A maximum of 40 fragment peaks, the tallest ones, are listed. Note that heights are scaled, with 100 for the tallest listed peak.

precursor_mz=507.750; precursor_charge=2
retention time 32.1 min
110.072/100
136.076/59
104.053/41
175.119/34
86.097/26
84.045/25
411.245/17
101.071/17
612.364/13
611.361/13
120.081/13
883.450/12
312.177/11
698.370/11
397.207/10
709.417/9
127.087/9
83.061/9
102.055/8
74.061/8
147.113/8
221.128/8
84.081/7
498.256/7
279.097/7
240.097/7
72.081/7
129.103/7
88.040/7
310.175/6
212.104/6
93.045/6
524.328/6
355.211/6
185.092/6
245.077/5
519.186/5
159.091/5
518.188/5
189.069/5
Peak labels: 147.113 y1 +K, 310.175 y2 +Y, 397.207 y3 +S, 498.256 y4 +T, 698.370 y6 +SL, 883.450 y8 +GQ, 189.069 b2 +MG, 129.103 y1-H2O, 74.061 imm T, 84.045 imm Q-NH3, 84.081 imm K-NH3, 86.097 imm L/I, 101.071 imm Q, 104.053 imm M, 136.076 imm Y
Sequence: MGQSLTSYK, 99%
Mods: none
Molecular formula: C43H71N11O15S
Theoretical neutral mass: 1013.4852 Da
Bond coverage: 7 of 8
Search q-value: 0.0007
Protein: C-type lectin domain-containing protein (DPMN_100969, A0A9D4R7X0)
Precursor neutral mass: 1013.485 Da
Stretches of unproven order: S4-L5

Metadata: The sample derives from Dreissena polymorpha. The peptides result from digestion with trypsin. MS instrument: Q Exactive HF.